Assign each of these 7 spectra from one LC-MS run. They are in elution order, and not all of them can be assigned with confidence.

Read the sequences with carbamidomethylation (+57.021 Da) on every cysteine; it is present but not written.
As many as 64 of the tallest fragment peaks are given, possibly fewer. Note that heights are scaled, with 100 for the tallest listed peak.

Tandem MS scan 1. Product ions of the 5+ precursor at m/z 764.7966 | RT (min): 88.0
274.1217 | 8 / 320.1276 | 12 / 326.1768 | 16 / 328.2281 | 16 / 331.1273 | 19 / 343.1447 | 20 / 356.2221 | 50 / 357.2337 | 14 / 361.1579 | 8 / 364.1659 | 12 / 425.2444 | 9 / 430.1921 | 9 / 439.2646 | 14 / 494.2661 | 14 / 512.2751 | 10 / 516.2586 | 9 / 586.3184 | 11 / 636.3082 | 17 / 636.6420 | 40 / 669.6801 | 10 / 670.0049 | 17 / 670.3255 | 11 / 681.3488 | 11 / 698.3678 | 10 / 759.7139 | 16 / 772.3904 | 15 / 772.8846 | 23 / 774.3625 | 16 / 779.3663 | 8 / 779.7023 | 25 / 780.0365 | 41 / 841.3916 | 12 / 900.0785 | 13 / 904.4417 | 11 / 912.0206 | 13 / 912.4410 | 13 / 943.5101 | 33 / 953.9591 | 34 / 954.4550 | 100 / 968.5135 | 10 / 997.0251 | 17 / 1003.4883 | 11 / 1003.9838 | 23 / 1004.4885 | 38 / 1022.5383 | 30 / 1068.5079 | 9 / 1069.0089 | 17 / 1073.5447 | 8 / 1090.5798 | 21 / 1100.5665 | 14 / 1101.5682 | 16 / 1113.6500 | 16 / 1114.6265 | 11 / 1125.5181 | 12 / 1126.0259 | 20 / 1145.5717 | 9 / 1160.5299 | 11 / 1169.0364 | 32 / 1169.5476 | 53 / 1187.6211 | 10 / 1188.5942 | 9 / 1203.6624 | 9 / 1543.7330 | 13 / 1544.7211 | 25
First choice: none found

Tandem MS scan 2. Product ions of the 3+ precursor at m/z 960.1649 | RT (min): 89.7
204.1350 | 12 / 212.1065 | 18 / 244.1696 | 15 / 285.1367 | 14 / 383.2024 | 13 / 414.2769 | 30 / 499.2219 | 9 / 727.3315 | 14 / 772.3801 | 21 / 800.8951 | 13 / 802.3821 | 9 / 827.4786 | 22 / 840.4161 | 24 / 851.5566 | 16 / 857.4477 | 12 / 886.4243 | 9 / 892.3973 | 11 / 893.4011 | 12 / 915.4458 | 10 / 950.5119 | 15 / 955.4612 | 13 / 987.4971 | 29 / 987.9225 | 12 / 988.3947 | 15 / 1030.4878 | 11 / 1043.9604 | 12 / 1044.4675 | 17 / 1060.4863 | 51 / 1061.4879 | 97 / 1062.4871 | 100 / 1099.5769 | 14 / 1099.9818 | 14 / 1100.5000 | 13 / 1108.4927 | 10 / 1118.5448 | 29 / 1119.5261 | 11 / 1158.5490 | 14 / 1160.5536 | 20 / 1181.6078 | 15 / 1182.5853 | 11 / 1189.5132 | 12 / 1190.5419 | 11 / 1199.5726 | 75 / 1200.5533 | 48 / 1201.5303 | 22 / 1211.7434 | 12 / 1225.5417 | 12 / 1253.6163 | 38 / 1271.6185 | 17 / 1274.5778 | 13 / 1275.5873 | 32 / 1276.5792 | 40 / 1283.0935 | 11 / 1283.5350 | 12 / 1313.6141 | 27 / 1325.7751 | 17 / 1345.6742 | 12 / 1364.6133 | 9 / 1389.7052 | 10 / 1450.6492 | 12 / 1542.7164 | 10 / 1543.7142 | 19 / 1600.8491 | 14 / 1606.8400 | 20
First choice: unidentified

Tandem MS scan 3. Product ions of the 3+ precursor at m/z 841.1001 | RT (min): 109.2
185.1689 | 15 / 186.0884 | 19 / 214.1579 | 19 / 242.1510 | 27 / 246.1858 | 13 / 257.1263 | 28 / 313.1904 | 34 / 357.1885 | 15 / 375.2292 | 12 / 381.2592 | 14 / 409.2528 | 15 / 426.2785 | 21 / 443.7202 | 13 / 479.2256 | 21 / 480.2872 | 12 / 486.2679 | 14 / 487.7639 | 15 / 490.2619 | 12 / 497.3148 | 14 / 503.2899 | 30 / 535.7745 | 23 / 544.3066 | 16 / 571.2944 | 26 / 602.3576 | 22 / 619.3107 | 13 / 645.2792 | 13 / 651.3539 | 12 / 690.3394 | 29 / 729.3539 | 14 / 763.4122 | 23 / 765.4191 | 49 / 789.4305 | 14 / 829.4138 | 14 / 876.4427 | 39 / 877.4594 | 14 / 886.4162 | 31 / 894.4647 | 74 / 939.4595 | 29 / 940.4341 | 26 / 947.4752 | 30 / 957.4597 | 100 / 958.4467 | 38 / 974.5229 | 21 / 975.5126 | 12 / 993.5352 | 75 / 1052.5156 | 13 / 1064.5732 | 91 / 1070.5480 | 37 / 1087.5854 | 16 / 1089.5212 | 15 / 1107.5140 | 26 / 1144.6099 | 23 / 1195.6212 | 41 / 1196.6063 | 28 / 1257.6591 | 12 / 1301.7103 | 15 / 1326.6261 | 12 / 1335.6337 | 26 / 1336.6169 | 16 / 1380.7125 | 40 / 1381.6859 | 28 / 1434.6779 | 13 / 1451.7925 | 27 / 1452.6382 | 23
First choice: IVN[Deamidated]GHLQPNLVDLCASVAELDDK (85%)
Intensity explained: 31%
Source protein: Nuclear pore complex protein Nup93 (NUP93, Q8N1F7)
Residues: 196-218
Residues whose order the peaks leave open: I1-Q7, P8-N9, S16-V17, L20-K23
What each peak is:
185.1689 | 15 "a2" / 186.0884 | 19 "unknown" / 214.1579 | 19 "unknown" / 242.1510 | 27 "unknown" / 246.1858 | 13 "unknown" / 257.1263 | 28 "unknown" / 313.1904 | 34 "unknown" / 357.1885 | 15 "unknown" / 375.2292 | 12 "unknown" / 381.2592 | 14 "unknown" / 409.2528 | 15 "unknown" / 426.2785 | 21 "unknown" / 443.7202 | 13 "unknown" / 479.2256 | 21 "unknown" / 480.2872 | 12 "unknown" / 486.2679 | 14 "unknown" / 487.7639 | 15 "b9^2+" / 490.2619 | 12 "y4" / 497.3148 | 14 "unknown" / 503.2899 | 30 "unknown" / 535.7745 | 23 "unknown" / 544.3066 | 16 "b10^2+" / 571.2944 | 26 "unknown" / 602.3576 | 22 "unknown" / 619.3107 | 13 "y5" / 645.2792 | 13 "unknown" / 651.3539 | 12 "b12^2+" / 690.3394 | 29 "y6" / 729.3539 | 14 "unknown" / 763.4122 | 23 "b7" / 765.4191 | 49 "unknown" / 789.4305 | 14 "unknown" / 829.4138 | 14 "unknown" / 876.4427 | 39 "y8" / 877.4594 | 14 "unknown" / 886.4162 | 31 "unknown" / 894.4647 | 74 "unknown" / 939.4595 | 29 "unknown" / 940.4341 | 26 "unknown" / 947.4752 | 30 "y9" / 957.4597 | 100 "unknown" / 958.4467 | 38 "unknown" / 974.5229 | 21 "b9" / 975.5126 | 12 "unknown" / 993.5352 | 75 "unknown" / 1052.5156 | 13 "unknown" / 1064.5732 | 91 "b20-17^2+" / 1070.5480 | 37 "b10-17" / 1087.5854 | 16 "b10" / 1089.5212 | 15 "y10-18" / 1107.5140 | 26 "y10" / 1144.6099 | 23 "unknown" / 1195.6212 | 41 "y22-18^2+" / 1196.6063 | 28 "unknown" / 1257.6591 | 12 "unknown" / 1301.7103 | 15 "b12" / 1326.6261 | 12 "unknown" / 1335.6337 | 26 "y12" / 1336.6169 | 16 "unknown" / 1380.7125 | 40 "unknown" / 1381.6859 | 28 "unknown" / 1434.6779 | 13 "y13" / 1451.7925 | 27 "unknown" / 1452.6382 | 23 "unknown"

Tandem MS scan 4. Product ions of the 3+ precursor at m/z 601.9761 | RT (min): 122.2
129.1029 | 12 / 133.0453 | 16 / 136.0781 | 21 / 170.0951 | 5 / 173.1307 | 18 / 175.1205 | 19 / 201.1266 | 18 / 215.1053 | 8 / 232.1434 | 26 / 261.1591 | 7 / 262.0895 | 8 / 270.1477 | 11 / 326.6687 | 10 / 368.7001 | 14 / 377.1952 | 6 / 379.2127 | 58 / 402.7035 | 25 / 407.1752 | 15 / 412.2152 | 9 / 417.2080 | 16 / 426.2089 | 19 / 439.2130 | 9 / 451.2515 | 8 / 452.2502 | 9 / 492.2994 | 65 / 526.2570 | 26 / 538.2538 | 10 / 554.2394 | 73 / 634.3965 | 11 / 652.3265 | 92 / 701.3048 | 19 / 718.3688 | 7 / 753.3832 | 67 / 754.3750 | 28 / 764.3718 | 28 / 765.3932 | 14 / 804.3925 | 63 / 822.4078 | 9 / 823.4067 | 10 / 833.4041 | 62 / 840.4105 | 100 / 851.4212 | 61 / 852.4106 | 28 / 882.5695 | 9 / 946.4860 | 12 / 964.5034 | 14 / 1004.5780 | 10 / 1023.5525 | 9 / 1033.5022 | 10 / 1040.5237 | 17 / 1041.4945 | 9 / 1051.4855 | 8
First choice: DGPHFPLSLSTCLFGR (99%)
Intensity explained: 70%
Source protein: Proliferation marker protein Ki-67 (MKI67, P46013)
Residues: 16-31
Residues whose order the peaks leave open: D1-H4, P6-L7
What each peak is:
129.1029 | 12 "unknown" / 133.0453 | 16 "imm. C(cam)" / 136.0781 | 21 "unknown" / 170.0951 | 5 "unknown" / 173.1307 | 18 "internal LS-28" / 175.1205 | 19 "y1" / 201.1266 | 18 "internal LS" / 215.1053 | 8 "unknown" / 232.1434 | 26 "y2" / 261.1591 | 7 "unknown" / 262.0895 | 8 "internal TC" / 270.1477 | 11 "unknown" / 326.6687 | 10 "y5^2+" / 368.7001 | 14 "unknown" / 377.1952 | 6 "y6^2+" / 379.2127 | 58 "y3" / 402.7035 | 25 "unknown" / 407.1752 | 15 "b4" / 412.2152 | 9 "unknown" / 417.2080 | 16 "b8-18^2+" / 426.2089 | 19 "b8^2+" / 439.2130 | 9 "internal GPHF" / 451.2515 | 8 "unknown" / 452.2502 | 9 "unknown" / 492.2994 | 65 "y4" / 526.2570 | 26 "b10^2+" / 538.2538 | 10 "unknown" / 554.2394 | 73 "b5" / 634.3965 | 11 "unknown" / 652.3265 | 92 "y5" / 701.3048 | 19 "unknown" / 718.3688 | 7 "unknown" / 753.3832 | 67 "y6" / 754.3750 | 28 "unknown" / 764.3718 | 28 "b7" / 765.3932 | 14 "unknown" / 804.3925 | 63 "unknown" / 822.4078 | 9 "y7-18" / 823.4067 | 10 "unknown" / 833.4041 | 62 "b8-18" / 840.4105 | 100 "y7" / 851.4212 | 61 "b8" / 852.4106 | 28 "unknown" / 882.5695 | 9 "unknown" / 946.4860 | 12 "b9-18" / 964.5034 | 14 "b9" / 1004.5780 | 10 "unknown" / 1023.5525 | 9 "unknown" / 1033.5022 | 10 "b10-18" / 1040.5237 | 17 "y9" / 1041.4945 | 9 "unknown" / 1051.4855 | 8 "unknown"

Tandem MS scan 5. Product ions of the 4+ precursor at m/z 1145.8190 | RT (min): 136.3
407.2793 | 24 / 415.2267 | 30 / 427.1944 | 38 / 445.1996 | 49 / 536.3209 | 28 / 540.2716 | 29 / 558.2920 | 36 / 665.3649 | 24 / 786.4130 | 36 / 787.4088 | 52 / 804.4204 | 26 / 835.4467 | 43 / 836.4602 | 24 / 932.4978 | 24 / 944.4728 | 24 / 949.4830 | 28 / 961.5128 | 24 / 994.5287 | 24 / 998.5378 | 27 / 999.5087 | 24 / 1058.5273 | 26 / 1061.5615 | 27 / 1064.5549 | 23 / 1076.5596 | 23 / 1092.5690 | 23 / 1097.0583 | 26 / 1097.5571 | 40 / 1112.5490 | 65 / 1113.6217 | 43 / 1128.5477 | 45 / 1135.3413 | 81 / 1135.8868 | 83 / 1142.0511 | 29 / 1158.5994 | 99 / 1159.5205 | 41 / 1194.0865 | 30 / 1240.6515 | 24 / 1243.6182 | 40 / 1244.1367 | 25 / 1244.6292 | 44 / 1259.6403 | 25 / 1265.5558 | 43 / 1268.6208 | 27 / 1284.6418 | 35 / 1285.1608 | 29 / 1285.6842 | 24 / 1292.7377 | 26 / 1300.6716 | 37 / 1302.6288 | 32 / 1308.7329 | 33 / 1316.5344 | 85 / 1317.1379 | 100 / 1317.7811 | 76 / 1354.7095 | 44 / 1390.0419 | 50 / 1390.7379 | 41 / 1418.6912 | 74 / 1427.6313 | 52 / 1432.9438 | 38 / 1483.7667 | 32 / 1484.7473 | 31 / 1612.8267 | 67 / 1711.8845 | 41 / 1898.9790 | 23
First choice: unknown

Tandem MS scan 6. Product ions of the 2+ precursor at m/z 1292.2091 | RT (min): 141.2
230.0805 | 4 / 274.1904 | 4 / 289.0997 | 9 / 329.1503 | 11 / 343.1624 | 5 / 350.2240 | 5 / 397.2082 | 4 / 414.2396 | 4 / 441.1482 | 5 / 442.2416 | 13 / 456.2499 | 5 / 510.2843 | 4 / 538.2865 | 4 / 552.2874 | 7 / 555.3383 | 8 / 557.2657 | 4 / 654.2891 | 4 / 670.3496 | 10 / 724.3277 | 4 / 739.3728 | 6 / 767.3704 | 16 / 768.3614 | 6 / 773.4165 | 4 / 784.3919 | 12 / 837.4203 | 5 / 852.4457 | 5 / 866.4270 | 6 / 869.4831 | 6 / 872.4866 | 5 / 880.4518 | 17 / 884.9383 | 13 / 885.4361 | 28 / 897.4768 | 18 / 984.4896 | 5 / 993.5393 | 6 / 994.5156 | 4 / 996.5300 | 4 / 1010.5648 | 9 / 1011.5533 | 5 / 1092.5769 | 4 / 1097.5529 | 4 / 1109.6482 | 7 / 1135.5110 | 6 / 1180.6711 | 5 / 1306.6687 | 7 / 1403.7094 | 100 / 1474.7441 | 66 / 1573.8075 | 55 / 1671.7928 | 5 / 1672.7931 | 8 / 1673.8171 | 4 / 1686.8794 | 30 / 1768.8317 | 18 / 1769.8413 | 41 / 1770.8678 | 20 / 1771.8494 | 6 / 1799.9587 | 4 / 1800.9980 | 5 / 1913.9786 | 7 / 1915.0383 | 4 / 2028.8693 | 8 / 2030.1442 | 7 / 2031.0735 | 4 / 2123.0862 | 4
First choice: IN[Deamidated]NVIDNLIVAPGTFEVQIEEVR (50%) / INN[Deamidated]VIDNLIVAPGTFEVQIEEVR (50%)
Source protein: Interleukin enhancer-binding factor 2 (ILF2, Q12905)
Residues: 81-103
What each peak is (first sequence):
230.0805 | 4 "unknown" / 274.1904 | 4 "y2" / 289.0997 | 9 "unknown" / 329.1503 | 11 "unknown" / 343.1624 | 5 "b3" / 350.2240 | 5 "unknown" / 397.2082 | 4 "unknown" / 414.2396 | 4 "unknown" / 441.1482 | 5 "unknown" / 442.2416 | 13 "unknown" / 456.2499 | 5 "internal IDNL" / 510.2843 | 4 "unknown" / 538.2865 | 4 "b5-17" / 552.2874 | 7 "unknown" / 555.3383 | 8 "unknown" / 557.2657 | 4 "unknown" / 654.2891 | 4 "unknown" / 670.3496 | 10 "b6" / 724.3277 | 4 "unknown" / 739.3728 | 6 "unknown" / 767.3704 | 16 "b7-17" / 768.3614 | 6 "unknown" / 773.4165 | 4 "y6" / 784.3919 | 12 "b7" / 837.4203 | 5 "unknown" / 852.4457 | 5 "unknown" / 866.4270 | 6 "unknown" / 869.4831 | 6 "unknown" / 872.4866 | 5 "y7" / 880.4518 | 17 "b8-17" / 884.9383 | 13 "unknown" / 885.4361 | 28 "unknown" / 897.4768 | 18 "b8" / 984.4896 | 5 "y8-17" / 993.5393 | 6 "b9-17" / 994.5156 | 4 "unknown" / 996.5300 | 4 "unknown" / 1010.5648 | 9 "b9" / 1011.5533 | 5 "unknown" / 1092.5769 | 4 "b10-17" / 1097.5529 | 4 "unknown" / 1109.6482 | 7 "unknown" / 1135.5110 | 6 "unknown" / 1180.6711 | 5 "b11" / 1306.6687 | 7 "y11" / 1403.7094 | 100 "y12" / 1474.7441 | 66 "y13" / 1573.8075 | 55 "y14" / 1671.7928 | 5 "unknown" / 1672.7931 | 8 "unknown" / 1673.8171 | 4 "unknown" / 1686.8794 | 30 "y15" / 1768.8317 | 18 "unknown" / 1769.8413 | 41 "unknown" / 1770.8678 | 20 "unknown" / 1771.8494 | 6 "unknown" / 1799.9587 | 4 "y16" / 1800.9980 | 5 "unknown" / 1913.9786 | 7 "unknown" / 1915.0383 | 4 "unknown" / 2028.8693 | 8 "unknown" / 2030.1442 | 7 "unknown" / 2031.0735 | 4 "unknown" / 2123.0862 | 4 "unknown"

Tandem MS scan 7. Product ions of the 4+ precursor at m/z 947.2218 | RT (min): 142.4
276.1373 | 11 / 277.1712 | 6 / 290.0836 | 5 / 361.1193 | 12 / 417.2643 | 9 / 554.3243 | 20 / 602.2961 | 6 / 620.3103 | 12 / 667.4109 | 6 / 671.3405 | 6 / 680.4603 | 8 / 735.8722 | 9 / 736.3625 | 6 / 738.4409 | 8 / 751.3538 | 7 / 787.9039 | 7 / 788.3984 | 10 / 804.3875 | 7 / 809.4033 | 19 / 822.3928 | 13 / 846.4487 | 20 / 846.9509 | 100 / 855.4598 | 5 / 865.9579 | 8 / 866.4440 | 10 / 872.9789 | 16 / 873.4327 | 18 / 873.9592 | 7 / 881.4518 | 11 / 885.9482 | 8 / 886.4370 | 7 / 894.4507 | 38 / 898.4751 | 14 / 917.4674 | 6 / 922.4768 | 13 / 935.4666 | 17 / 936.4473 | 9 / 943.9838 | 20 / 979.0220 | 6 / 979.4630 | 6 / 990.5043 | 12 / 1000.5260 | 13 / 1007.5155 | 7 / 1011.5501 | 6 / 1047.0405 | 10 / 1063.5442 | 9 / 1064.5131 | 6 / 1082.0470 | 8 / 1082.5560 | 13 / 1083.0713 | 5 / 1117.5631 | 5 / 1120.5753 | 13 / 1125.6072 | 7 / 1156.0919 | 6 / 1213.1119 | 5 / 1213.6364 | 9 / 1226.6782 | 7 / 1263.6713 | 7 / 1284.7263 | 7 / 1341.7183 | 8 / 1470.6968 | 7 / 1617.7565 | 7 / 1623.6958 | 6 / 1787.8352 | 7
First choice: FQSSAVMALQEACEAYLVGLFEDTNLCAIHAK[Carbamyl]R (85%)
Intensity explained: 50%
Source protein: Histone H3.1 (H3C1, P68431)
Residues: 85-117
Residues whose order the peaks leave open: F1-Q2, S3-V6, E11-C13, G19-L20, D23-T24, A31-R33
What each peak is:
276.1373 | 11 "b2" / 277.1712 | 6 "unknown" / 290.0836 | 5 "internal CE" / 361.1193 | 12 "internal EAC" / 417.2643 | 9 "y3" / 554.3243 | 20 "y4" / 602.2961 | 6 "b6-18" / 620.3103 | 12 "b6" / 667.4109 | 6 "y5" / 671.3405 | 6 "y11^2+" / 680.4603 | 8 "unknown" / 735.8722 | 9 "y12^2+" / 736.3625 | 6 "unknown" / 738.4409 | 8 "y6" / 751.3538 | 7 "b7" / 787.9039 | 7 "unknown" / 788.3984 | 10 "y20^3+" / 804.3875 | 7 "b8-18" / 809.4033 | 19 "y13^2+" / 822.3928 | 13 "b8" / 846.4487 | 20 "unknown" / 846.9509 | 100 "unknown" / 855.4598 | 5 "unknown" / 865.9579 | 8 "unknown" / 866.4440 | 10 "unknown" / 872.9789 | 16 "unknown" / 873.4327 | 18 "unknown" / 873.9592 | 7 "unknown" / 881.4518 | 11 "y7-17" / 885.9482 | 8 "y15-17^2+" / 886.4370 | 7 "unknown" / 894.4507 | 38 "y15^2+" / 898.4751 | 14 "y7" / 917.4674 | 6 "b9-18" / 922.4768 | 13 "unknown" / 935.4666 | 17 "b9" / 936.4473 | 9 "unknown" / 943.9838 | 20 "y16^2+" / 979.0220 | 6 "unknown" / 979.4630 | 6 "unknown" / 990.5043 | 12 "unknown" / 1000.5260 | 13 "y17^2+" / 1007.5155 | 7 "unknown" / 1011.5501 | 6 "y8" / 1047.0405 | 10 "unknown" / 1063.5442 | 9 "b10" / 1064.5131 | 6 "unknown" / 1082.0470 | 8 "y18^2+" / 1082.5560 | 13 "y18^2+ M+1" / 1083.0713 | 5 "unknown" / 1117.5631 | 5 "y19^2+" / 1120.5753 | 13 "unknown" / 1125.6072 | 7 "y9" / 1156.0919 | 6 "unknown" / 1213.1119 | 5 "unknown" / 1213.6364 | 9 "unknown" / 1226.6782 | 7 "unknown" / 1263.6713 | 7 "unknown" / 1284.7263 | 7 "unknown" / 1341.7183 | 8 "unknown" / 1470.6968 | 7 "y12" / 1617.7565 | 7 "y13" / 1623.6958 | 6 "b15" / 1787.8352 | 7 "unknown"

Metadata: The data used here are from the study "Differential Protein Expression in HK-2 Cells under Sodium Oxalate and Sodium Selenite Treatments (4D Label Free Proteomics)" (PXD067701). The sample was sourced from Homo sapiens. Recorded for this sample: strain: HK-2; material: cells; treatment: sodium oxalate. Proteolytic enzyme: trypsin. The instrument in this experiment was Q Exactive; ions were fragmented by HCD.